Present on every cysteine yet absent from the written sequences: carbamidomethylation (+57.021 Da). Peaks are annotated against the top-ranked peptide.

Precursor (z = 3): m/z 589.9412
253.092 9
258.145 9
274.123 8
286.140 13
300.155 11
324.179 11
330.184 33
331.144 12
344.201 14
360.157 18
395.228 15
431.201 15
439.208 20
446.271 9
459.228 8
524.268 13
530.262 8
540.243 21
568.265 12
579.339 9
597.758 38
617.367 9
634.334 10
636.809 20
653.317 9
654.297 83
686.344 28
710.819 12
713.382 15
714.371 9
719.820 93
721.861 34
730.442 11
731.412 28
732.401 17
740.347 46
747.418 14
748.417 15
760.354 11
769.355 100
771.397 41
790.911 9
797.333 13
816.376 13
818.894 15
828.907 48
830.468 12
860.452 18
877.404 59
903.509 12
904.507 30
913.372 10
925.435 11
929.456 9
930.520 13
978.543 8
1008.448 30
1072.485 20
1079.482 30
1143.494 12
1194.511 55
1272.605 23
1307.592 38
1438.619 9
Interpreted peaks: 300.16 int. LDA | 330.18 b_3 | 344.20 int. VML | 360.16 int. MLD | 395.23 y_3 | 439.21 y_7 2+ | 459.23 int. VMLD | 524.27 y_4 | 540.24 y_9 2+ | 597.76 y_10 2+ | 653.32 y_5 | 654.30 y_11 2+ | 710.82 y_12-H2O 2+ | 719.82 y_12 2+ | 740.35 y_6 | 760.35 y_13-H2O 2+ | 769.36 y_13 2+ | 818.89 y_14 2+ | 877.40 y_7 | 1008.45 y_8 | 1079.48 y_9 | 1194.51 y_10 | 1307.59 y_11 | 1438.62 y_12
Peptide call: MVVMLDAMHSEEFTK - 99%
Modified residues: none; Calculated mass: 1766.8041 Da; Precursor error: -1.3 ppm; Share of listed intensity explained: 55%; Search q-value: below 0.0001; Precursor neutral mass: 1766.802 Da; Order not fixed by the main ion series: F13-K15

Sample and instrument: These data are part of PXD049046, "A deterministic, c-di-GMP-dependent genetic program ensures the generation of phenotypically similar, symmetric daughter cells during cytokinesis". The sample was taken from Myxococcus xanthus. Conditions of this sample: material: cells; treatment: biotin 100 µM and cephalexin 35 µg/ml; time: 4 h; medium: 1% CTT liquid medium; extract: streptavidin enrichment of biotinylated proteins, on-bead tryptic digest. Protein cleavage by trypsin. Acquired on Orbitrap Exploris 480 with HCD.